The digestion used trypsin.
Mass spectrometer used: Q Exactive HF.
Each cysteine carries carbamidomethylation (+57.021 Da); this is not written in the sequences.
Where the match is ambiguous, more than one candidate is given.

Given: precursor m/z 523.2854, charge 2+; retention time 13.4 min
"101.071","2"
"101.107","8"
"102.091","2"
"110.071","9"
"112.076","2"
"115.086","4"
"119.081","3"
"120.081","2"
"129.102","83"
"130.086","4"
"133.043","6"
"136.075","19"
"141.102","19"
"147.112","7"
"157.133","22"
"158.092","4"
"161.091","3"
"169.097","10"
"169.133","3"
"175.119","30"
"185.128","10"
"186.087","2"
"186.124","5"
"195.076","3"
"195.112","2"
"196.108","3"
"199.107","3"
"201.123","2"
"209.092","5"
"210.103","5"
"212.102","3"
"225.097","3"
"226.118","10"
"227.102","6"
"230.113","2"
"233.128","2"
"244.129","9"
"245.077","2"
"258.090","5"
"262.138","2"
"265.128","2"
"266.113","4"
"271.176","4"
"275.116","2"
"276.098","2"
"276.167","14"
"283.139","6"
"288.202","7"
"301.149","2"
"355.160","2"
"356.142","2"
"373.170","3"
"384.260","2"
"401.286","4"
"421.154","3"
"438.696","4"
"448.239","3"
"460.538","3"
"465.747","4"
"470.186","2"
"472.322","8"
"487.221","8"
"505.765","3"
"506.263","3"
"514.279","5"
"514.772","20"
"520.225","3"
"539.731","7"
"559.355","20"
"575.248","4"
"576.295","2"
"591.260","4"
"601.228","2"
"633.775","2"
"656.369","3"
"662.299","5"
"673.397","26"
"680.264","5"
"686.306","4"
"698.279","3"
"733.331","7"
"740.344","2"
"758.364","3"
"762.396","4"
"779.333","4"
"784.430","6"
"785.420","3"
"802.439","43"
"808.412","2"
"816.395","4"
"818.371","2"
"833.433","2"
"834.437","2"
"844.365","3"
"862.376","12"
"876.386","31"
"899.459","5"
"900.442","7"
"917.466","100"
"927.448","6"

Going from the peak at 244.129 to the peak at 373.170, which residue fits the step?
Difference 129.041, in line with glutamate (E) (residue mass 129.043).

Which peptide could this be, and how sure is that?
KDENSALLR
Probability correct: 0.99

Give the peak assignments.
a1 101.107, AL-CO internal 157.133, y1-NH3 158.092, y1 175.119, AL internal 185.128, b2-H2O 226.118, b2-NH3 227.102, b2 244.129, DE internal 245.077, y2-NH3 271.176, y2 288.202, b3-H2O 355.160, b3-NH3 356.142, b3 373.170, y3-NH3 384.260, y3 401.286, b4-NH3 470.186, y4 472.322, p-H2O++ 514.279, p-NH3++ 514.772, y5 559.355, y6-NH3 656.369, y6 673.397, b7 758.364, y7-H2O 784.430, y7-NH3 785.420, y7 802.439, y8-H2O 899.459, y8-NH3 900.442, y8 917.466

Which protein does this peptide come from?
Protein phosphatase 1 regulatory subunit 12B-like (LOC116303721, A0A6P8IQ22, Actinia tenebrosa), residues 237 to 245.